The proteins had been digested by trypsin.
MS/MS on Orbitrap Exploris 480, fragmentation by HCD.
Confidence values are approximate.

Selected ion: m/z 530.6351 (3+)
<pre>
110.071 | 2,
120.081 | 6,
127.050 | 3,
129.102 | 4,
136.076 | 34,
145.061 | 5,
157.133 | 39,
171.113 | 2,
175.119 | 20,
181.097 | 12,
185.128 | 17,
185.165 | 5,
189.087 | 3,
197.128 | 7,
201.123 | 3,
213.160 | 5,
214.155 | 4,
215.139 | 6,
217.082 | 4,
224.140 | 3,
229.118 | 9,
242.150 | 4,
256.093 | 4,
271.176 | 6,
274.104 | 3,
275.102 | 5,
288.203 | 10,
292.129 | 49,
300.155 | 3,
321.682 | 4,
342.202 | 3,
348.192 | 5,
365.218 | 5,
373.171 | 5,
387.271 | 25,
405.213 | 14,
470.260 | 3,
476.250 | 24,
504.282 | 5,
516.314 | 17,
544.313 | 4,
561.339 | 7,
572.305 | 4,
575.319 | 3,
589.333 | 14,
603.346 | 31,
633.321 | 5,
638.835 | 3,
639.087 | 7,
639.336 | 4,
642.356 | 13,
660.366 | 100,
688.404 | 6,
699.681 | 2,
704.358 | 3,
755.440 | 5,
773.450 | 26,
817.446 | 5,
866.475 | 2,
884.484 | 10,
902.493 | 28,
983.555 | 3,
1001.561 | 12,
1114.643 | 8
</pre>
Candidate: AIYQIVEIGSEVLR
Estimated confidence: 0.99
Close rivals: -
Modified residues: none | Chemical formula: C72H120N18O22 | Mass error: +0.6 ppm | Share of listed intensity explained: 88% | Bonds covered: 12 of 13 | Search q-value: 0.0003 | Precursor neutral mass: 1588.883 Da | Residues whose order the peaks leave open: A1-I2
Fragment matches:
175.119 → y1
288.203 → y2
387.271 → y3
516.314 → y4
603.346 → y5
660.366 → y6
773.450 → y7
902.493 → y8
1001.561 → y9
1114.643 → y10
185.128 → b2
348.192 → b3
476.250 → b4
589.333 → b5
688.404 → b6
817.446 → b7
271.176 → y2-NH3
642.356 → y6-H2O
321.682 → y6-H2O^2
755.440 → y7-H2O
884.484 → y8-H2O
983.555 → y9-H2O
572.305 → b5-NH3
157.133 → a2
561.339 → a5
127.050 → internal GS-H2O
145.061 → internal GS
171.113 → internal IG
185.165 → internal IV-CO
189.087 → internal SE-CO
201.123 → internal VE-CO
213.160 → internal IV
214.155 → internal QI-CO
217.082 → internal SE
229.118 → internal VE
242.150 → internal QI
256.093 → internal GSE-H2O
274.104 → internal GSE
292.129 → internal YQ
300.155 → internal EIG
342.202 → internal IVE
373.171 → internal GSEV
405.213 → internal IYQ
470.260 → internal QIVE
504.282 → internal YQIV
136.076 → Imm-Y